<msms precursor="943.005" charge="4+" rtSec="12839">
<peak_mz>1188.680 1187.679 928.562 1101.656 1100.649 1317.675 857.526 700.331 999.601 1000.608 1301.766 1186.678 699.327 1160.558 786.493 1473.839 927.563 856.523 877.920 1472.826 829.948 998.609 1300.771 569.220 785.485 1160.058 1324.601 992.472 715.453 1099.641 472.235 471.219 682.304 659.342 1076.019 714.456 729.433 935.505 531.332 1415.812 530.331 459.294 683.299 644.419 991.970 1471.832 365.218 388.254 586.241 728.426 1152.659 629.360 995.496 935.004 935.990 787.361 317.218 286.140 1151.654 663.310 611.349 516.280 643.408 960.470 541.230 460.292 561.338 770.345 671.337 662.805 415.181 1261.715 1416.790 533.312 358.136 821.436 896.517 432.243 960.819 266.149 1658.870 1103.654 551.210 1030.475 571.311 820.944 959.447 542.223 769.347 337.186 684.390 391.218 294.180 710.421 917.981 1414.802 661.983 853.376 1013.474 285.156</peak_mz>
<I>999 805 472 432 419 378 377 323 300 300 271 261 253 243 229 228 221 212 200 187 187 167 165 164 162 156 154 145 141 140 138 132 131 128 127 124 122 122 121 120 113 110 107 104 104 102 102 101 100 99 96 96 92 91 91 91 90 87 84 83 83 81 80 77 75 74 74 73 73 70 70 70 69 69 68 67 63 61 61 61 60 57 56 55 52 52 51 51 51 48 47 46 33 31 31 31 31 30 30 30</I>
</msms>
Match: KEVVESEGERKTKVERDIGEGNLSTAAAAALAAAAVK [90%]
Chemical formula: C159H274N48O57
Calculated mass: 3768.0017 Da
Matched intensity: 13%
Bonds covered: 12 of 36
Protein match: SWI/SNF complex subunit SMARCC2 (SMARCC2, Q8TAQ2)
Location: 836-872
Neutral mass: 3767.991 Da
Residues whose order the peaks leave open: K1-L23, A35-K37
Ion assignments: {"317.22": "y3", "388.25": "y4", "459.29": "y5", "530.33": "y6", "643.41": "y7", "714.46": "y8", "785.49": "y9", "856.52": "y10", "927.56": "y11", "995.50": "b28(3+)", "998.61": "y12", "1099.64": "y13", "1186.68": "y14"}

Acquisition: Organism of origin: Homo sapiens. Sample details: strain: K562; treatment: none (nuclear proteome); extract: nuclear extract, FASP digest; method: label-free, SAX fractionation; fraction: SAX pH 6. How were the ions fragmented? By HCD.